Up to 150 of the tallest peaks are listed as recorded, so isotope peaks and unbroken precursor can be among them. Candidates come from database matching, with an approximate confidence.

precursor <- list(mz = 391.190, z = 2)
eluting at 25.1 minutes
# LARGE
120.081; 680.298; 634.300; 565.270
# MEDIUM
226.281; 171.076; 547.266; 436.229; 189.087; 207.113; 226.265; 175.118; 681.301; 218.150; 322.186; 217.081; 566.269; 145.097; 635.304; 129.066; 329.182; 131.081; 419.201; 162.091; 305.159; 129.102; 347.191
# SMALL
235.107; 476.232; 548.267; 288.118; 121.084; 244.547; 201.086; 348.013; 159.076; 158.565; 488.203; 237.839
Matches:
* FSAEEAK - firm
PTMs: none | Elemental formula: C34H52N8O13 | Calculated monoisotopic mass: 780.3654 Da | Share of listed intensity explained: 47% | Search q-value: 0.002 | Protein: MPN domain-containing protein (CHLRE_01g016050v5, A0A2K3E5Q8) | Residues: 1165-1171 | Organism: Chlamydomonas reinhardtii | Neutral mass: 780.365 Da | Stretches of unproven order: A6-K7
Ion assignments: 120.081 immonium F; 634.300 y6; 547.266 y5; 207.113 a2; 218.150 y2; 635.304 y6 M+1; 329.182 y3-H2O; 131.081 internal SA-CO; 129.102 y1-H2O; 347.191 y3; 235.107 b2; 476.232 y4; 548.267 y5 M+1; 288.118 internal SAE; 121.084 immonium F M+1; 201.086 internal AE; 159.076 internal SA

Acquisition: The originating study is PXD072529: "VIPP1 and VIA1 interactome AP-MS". The study covers Synechocystis sp. PCC 6803 and Chlamydomonas reinhardtii. Sample conditions: extract: co-immunoprecipitation eluate, in-gel trypsin digest. Protein cleavage by trypsin. Fragmentation: HCD.